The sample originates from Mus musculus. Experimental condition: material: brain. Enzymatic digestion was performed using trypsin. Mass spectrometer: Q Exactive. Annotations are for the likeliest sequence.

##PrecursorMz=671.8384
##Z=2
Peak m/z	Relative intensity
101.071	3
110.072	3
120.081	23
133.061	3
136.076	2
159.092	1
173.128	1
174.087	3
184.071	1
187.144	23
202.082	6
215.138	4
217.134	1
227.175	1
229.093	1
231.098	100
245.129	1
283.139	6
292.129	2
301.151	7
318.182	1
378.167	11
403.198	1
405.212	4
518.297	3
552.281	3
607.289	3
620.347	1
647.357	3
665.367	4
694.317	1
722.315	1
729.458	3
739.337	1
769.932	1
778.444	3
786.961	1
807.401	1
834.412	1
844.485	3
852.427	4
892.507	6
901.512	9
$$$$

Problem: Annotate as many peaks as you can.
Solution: 231.098 -> y2, 378.167 -> y3, 202.082 -> b2, 301.151 -> b3, 739.337 -> b7, 852.427 -> b8, 184.071 -> b2-H2O, 283.139 -> b3-H2O, 722.315 -> b7-NH3, 834.412 -> b8-H2O, 174.087 -> a2, 217.134 -> internal-FP-CO, 227.175 -> internal-LL, 245.129 -> internal-FP, 292.129 -> internal-FSG, 318.182 -> internal-GFL, 405.212 -> internal-SGFL, 120.081 -> F immonium

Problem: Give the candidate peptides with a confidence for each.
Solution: NSVFSGFLLFPD 0.99

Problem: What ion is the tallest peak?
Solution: The signal at m/z 231.098 is annotated y2: the last 2 residues (PD), charge 1+.

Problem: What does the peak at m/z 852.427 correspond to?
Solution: The signal at m/z 852.427 corresponds to b8, namely the first 8 residues (NSVFSGFL), charge 1+.

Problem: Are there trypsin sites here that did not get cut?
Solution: The peptide contains none.